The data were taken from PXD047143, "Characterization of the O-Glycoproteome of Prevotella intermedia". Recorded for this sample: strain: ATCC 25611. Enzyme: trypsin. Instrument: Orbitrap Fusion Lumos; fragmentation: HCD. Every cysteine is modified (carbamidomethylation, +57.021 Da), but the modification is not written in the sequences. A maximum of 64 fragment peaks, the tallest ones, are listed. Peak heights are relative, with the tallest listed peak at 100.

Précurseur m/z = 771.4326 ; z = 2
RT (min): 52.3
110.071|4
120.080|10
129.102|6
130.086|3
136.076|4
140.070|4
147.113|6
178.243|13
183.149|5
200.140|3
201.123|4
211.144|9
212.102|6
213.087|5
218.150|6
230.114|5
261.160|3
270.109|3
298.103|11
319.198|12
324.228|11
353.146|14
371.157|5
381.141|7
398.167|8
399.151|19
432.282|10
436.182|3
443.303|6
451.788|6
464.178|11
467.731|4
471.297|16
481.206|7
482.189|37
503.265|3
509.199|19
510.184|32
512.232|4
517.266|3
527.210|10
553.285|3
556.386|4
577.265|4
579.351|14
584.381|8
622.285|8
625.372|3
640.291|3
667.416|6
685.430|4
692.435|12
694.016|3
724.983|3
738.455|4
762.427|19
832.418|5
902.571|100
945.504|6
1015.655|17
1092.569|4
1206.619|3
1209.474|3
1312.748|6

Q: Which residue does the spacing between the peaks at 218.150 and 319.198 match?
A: Between the peaks lies a gap of 101.048, matching threonine (T), for which the residue mass is 101.048.

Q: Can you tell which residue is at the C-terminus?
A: Lysine [K].

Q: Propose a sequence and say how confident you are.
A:
#1 [-17.0265]-QTNAEIPIIFLTAK, 99%

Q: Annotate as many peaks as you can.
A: y(1) 147.113 | y(2) 218.150 | y(3) 319.198 | y(4) 432.282 | y(5) 579.351 | y(6) 692.435 | y(8) 902.571 | y(8)²⁺ 451.788 | y(9) 1015.655 | b(2) 213.087 | b(4) 398.167 | b(5) 527.210 | b(6) 640.291 | y(1)-H2O 129.102 | y(1)-NH3 130.086 | y(2)-H2O 200.140 | y(2)-NH3 201.123 | y(12)-NH3 1312.748 | b(4)-NH3 381.141 | b(5)-H2O 509.199 | b(5)-NH3 510.184 | b(6)-H2O 622.285 | b(8)-H2O 832.418 | b(9)-H2O 945.504 | b(10)-H2O 1092.569 | p-H2O²⁺ 762.427 | int. IP-CO 183.149 | int. IP 211.144 | int. IF 261.160 | int. IPI 324.228 | int. PIIF 471.297 | int. PIIFL 584.381 | int. PIIFLT 685.430 | imm(F) 120.080

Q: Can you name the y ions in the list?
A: y1, y2, y3, y4, y5, y6, y8 and y9.

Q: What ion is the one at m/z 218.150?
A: At m/z 218.150 the ion is y(2), which denotes the last 2 residues (AK), charge 1+.

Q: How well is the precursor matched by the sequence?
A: m/z calculated: 771.4323. Resulting error: +0.4 ppm.